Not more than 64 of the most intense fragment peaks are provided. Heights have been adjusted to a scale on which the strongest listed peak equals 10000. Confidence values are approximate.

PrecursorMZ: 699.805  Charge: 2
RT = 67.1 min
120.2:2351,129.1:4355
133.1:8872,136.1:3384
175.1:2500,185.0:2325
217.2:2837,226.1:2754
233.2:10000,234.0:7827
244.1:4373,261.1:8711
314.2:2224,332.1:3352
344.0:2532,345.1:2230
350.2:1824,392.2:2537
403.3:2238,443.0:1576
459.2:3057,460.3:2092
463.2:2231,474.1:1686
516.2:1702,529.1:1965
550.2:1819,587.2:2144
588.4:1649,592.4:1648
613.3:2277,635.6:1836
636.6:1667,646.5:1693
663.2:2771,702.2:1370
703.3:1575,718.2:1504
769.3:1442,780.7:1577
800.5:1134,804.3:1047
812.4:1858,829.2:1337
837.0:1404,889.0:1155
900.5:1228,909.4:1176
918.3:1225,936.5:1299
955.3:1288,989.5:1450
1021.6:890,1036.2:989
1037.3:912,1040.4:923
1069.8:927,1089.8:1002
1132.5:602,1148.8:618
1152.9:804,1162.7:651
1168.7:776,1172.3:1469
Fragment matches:
133.1 y(1)
233.2 a(2)
261.1 b(2)
392.2 b(3)
463.2 b(4)
587.2 y(5)-18
663.2 b(6)
718.2 y(6)-18
918.3 y(8)-18
Interpretation: LFMAEAMQDQTN
Confidence in the match: 0.99
Could also be: none close
Mods: none; Elemental formula: C58H91N15O21S2; Share of listed intensity explained: 28%; Cleavages seen: 5 of 11; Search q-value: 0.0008; Protein: Eukaryotic translation initiation factor 3 subunit H (EIF3H, A0A974CPR7); Protein positions: 323-334; Organism: Xenopus laevis; Neutral mass: 1397.595 Da

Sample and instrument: The sample originates from Xenopus laevis. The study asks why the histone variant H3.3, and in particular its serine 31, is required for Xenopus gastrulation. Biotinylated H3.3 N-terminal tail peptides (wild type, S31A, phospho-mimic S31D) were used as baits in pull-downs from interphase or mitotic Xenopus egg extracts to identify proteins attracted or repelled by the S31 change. Enzyme used for proteolysis: trypsin. MS instrument: Orbitrap Fusion | fragmentation: HCD. Low-resolution MS/MS; allow 0.5 m/z on fragment masses.